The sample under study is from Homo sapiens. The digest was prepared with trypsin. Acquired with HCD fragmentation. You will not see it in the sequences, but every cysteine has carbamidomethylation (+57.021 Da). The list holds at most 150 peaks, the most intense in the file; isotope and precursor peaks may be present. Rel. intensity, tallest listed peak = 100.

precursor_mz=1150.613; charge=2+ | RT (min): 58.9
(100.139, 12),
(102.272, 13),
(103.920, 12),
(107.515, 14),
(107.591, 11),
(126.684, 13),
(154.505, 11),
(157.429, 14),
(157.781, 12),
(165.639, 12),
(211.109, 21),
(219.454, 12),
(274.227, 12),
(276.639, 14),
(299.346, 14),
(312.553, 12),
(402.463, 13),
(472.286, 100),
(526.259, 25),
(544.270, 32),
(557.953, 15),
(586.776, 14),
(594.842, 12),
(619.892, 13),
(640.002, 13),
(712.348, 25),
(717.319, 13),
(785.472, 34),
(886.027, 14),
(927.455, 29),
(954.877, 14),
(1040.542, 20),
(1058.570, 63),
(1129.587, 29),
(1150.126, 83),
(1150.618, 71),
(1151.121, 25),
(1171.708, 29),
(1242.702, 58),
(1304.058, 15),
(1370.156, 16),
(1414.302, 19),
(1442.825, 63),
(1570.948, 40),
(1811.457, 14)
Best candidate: (ac)-VSLDSWQSLALSSVVVDPSIR
Confidence: 90%
Not ruled out: none
Modifications: acetylation on the N-terminus; Calculated monoisotopic mass: 2299.2060 Da; Explained intensity: 32%; Neutral mass: 2299.211 Da
Assigned peaks:
b2-H2O 211.109
y4 472.286
b5-H2O 526.259
b5 544.270
y10 1058.570
y12 1242.702
y14 1442.825